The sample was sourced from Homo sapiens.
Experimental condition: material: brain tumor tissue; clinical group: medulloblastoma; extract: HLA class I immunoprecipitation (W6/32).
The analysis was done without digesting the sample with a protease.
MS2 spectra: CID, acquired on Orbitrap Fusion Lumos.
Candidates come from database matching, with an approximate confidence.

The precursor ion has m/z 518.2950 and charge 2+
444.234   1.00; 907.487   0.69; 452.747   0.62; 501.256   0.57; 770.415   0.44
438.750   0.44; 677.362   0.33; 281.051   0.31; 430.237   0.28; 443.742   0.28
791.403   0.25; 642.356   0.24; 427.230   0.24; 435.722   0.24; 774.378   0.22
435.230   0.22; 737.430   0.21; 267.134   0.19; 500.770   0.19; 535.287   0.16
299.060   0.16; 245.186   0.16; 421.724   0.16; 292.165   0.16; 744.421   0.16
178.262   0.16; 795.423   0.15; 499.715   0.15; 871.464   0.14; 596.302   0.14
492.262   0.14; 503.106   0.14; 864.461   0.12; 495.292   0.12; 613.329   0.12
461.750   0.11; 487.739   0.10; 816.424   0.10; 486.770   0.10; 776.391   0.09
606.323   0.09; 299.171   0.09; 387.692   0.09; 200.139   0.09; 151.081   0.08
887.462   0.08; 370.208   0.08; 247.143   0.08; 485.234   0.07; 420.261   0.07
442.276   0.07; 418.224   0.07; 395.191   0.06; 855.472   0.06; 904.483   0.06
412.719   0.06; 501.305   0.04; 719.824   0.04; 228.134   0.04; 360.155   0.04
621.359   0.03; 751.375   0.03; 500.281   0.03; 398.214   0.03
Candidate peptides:
* KYKDAANLL (0.99)
Elemental formula: C47H78N12O14
Precursor error: -0.6 ppm
Backbone bonds with an ion: 8 of 8
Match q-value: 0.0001
Residues whose order the peaks leave open: none
Matched peaks: 245.186 is y2 +LL; 501.305 is y5 +AAN; 744.421 is y7 +KD; 907.487 is y8 +Y; 292.165 is b2 +KY; 420.261 is b3 +K; 535.287 is b4 +D; 606.323 is b5 +A; 677.362 is b6 +A; 791.403 is b7 +N; 904.483 is b8 +L; 452.747 is b8^2; 774.378 is b7-17; 387.692 is b7-17^2; 887.462 is b8-17; 443.742 is b8-18^2; 444.234 is b8-17^2; 299.171 is int. ANL; 370.208 is int. AANL